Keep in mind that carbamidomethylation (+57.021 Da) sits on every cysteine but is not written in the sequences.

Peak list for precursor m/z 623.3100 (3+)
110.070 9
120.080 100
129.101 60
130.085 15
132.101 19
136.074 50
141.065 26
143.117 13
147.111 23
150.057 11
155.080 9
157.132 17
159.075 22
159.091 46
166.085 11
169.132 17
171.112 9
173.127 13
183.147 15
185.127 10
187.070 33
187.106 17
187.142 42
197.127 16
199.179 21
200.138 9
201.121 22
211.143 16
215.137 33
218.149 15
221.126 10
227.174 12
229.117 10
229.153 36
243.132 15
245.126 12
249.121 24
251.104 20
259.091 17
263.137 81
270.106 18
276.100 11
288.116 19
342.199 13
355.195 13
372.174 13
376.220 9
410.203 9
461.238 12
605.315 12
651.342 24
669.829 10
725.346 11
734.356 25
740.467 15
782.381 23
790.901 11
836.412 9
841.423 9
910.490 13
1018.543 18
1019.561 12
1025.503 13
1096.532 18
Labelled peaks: y1 = 147.111, y2 = 218.149, y7 = 651.342, y8 = 782.381, y9 = 910.490, y10 = 1025.503, y11 = 1096.532, y12 2+ = 605.315, y13 2+ = 669.829, y14 2+ = 734.356, y15 2+ = 790.901, y16 2+ = 841.423, b2 = 187.070, b3 = 288.116, y1-H2O = 129.101, y1-NH3 = 130.085, y2-H2O = 200.138, y2-NH3 = 201.121, y14-H2O 2+ = 725.346, b3-H2O = 270.106, a2 = 159.075, internal LEE = 372.174, imm F = 120.080
Match: ADTLEELADKMGFTGAAK
Confidence in the match: 99%
Modified residues: none
Chemical formula: C80H130N20O29S
Monoisotopic mass: 1866.9033 Da
Explained intensity: 40%

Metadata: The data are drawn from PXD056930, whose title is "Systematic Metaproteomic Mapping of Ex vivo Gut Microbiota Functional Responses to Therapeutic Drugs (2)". Sample details: organism: human gut metagenome; material: feces (ex vivo cultured gut microbiota). For digestion, trypsin was used. Recorded with HCD fragmentation (instrument: Orbitrap Exploris 480).